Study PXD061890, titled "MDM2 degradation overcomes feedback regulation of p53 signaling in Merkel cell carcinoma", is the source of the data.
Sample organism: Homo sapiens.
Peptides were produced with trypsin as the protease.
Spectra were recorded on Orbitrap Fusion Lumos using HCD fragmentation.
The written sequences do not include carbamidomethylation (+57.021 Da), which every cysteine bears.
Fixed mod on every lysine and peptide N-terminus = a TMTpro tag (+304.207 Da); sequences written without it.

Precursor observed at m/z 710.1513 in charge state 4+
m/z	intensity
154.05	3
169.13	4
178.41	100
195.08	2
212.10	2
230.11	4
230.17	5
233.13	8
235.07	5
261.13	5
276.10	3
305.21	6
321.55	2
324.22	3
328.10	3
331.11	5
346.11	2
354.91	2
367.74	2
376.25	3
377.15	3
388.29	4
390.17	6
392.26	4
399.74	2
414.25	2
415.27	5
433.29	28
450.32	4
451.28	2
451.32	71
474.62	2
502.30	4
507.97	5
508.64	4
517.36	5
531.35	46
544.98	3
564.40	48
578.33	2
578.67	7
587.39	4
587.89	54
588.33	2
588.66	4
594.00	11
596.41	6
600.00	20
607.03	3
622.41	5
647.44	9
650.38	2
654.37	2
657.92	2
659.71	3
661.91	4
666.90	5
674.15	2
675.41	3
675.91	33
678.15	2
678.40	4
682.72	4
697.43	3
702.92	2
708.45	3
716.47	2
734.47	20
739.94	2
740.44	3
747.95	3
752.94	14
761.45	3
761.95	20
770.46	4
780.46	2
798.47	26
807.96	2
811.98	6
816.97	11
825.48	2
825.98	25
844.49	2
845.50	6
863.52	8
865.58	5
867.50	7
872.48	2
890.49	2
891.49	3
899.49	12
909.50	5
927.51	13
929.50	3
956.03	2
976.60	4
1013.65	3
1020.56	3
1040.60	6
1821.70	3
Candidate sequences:
1. AGKPVICATQM[Dioxidation]LESM[Oxidation]IK [medium, 80%]
2. something else [very low, 20%]
Annotation: 305.21 is whole tag | 367.74 is y4-CH4SO++ | 376.25 is b1 | 399.74 is y4++ | 433.29 is b3++ | 451.32 is y1 | 531.35 is b5++ | 564.40 is y2 | 587.89 is b6++ | 647.44 is y3-CH4SO | 734.47 is y4-CH4SO | 780.46 is y4-H2O | 798.47 is y4 | 863.52 is y5-CH4SO | 865.58 is b3 | 890.49 is b11-H2O++ | 899.49 is b11++ | 909.50 is y5-H2O | 927.51 is y5 | 956.03 is b12++ | 976.60 is y6-CH4SO | 1020.56 is b13++ | 1040.60 is y6